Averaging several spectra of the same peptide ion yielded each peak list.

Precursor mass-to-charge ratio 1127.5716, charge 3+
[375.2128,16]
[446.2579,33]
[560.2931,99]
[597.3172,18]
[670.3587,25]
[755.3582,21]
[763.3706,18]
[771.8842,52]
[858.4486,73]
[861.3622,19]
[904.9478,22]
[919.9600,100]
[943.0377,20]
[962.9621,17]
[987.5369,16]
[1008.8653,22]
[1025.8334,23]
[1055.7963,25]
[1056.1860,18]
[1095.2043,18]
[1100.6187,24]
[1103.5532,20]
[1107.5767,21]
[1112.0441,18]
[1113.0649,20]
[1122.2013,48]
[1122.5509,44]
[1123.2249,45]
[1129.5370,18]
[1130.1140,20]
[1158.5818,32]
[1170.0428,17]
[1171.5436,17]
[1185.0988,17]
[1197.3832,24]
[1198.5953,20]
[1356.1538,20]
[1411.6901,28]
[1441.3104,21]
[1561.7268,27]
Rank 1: VTLGDALSMNRPSEAPPTSVEELQNLAGGADIK
Estimated probability: 0.90
Chemical formula: C143H238N40O52S
Order not shown by the fragments: V1-L7, S8-R11, P12-A15, P16-S19, V20-Q24, N25-A27, D31-K33
Peak annotations:
ion	m/z
y3	375.21
y4	446.26
y6	560.29
y9	858.45
y18^2+	919.96
y22^2+	1112.04
y26^2+	1356.15
b7	670.36
b11	1158.58
b15^2+	771.88
b19^2+	962.96
y22-NH3^2+	1103.55
b15-NH3^2+	763.37

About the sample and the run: Origin (species): Zea mays. Precursor fragmentation: CID.